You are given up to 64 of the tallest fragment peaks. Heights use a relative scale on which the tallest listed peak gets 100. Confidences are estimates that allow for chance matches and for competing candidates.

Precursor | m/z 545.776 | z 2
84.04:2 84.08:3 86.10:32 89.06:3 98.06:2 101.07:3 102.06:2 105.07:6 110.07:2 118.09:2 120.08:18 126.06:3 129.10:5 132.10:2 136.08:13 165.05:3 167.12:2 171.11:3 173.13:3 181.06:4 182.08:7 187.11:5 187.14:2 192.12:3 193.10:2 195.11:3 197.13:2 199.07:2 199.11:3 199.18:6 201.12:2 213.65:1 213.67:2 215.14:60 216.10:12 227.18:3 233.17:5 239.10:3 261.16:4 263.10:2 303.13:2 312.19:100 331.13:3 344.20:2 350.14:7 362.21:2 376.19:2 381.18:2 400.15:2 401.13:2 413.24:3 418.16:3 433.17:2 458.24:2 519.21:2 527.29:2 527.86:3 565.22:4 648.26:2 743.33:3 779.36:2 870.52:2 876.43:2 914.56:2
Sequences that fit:
#1 SQSDFLTPPV (confidence 99%)
Molecular formula: C49H75N11O17 | Intensity explained: 72% | Bonds covered: 8 of 9 | Source protein: Endoplasmic reticulum mannosyl-oligosaccharide 1,2-alpha-mannosidase (MAN1B1, Q9UKM7) | Position in protein: 15-24 | Observed mass: 1089.537 Da | Order taken from the database: S1-Q2
Interpreted peaks:
84.04 2 Imm-Q-NH3
84.08 3 unassigned
86.10 32 Imm-L/I
89.06 3 unassigned
98.06 2 unassigned
101.07 3 Imm-Q
102.06 2 unassigned
105.07 6 unassigned
110.07 2 unassigned
118.09 2 y1
120.08 18 Imm-F
126.06 3 unassigned
129.10 5 unassigned
132.10 2 unassigned
136.08 13 unassigned
165.05 3 unassigned
167.12 2 int. PP-CO
171.11 3 int. TP-CO
173.13 3 unassigned
181.06 4 unassigned
182.08 7 unassigned
187.11 5 unassigned
187.14 2 unassigned
192.12 3 unassigned
193.10 2 unassigned
195.11 3 int. PP
197.13 2 y2-H2O
199.07 2 b2-NH3
199.11 3 int. TP
199.18 6 unassigned
201.12 2 unassigned
213.65 1 unassigned
213.67 2 unassigned
215.14 60 y2
216.10 12 b2
227.18 3 unassigned
233.17 5 int. FL-CO
239.10 3 unassigned
261.16 4 int. FL
263.10 2 int. DF
303.13 2 b3
312.19 100 y3
331.13 3 int. QSD
344.20 2 int. FLT-H2O
350.14 7 int. SDF
362.21 2 int. FLT
376.19 2 int. DFL
381.18 2 unassigned
400.15 2 b4-H2O
401.13 2 b4-NH3
413.24 3 y4
418.16 3 b4
433.17 2 unassigned
458.24 2 unassigned
519.21 2 unassigned
527.29 2 unassigned
527.86 3 unassigned
565.22 4 b5
648.26 2 unassigned
743.33 3 unassigned
779.36 2 b7
870.52 2 unassigned
876.43 2 unassigned
914.56 2 unassigned

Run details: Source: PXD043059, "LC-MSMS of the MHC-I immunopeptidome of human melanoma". The sample material stems from Homo sapiens. Sample preparation did not include digestion with a protease. Spectra from orbitrap.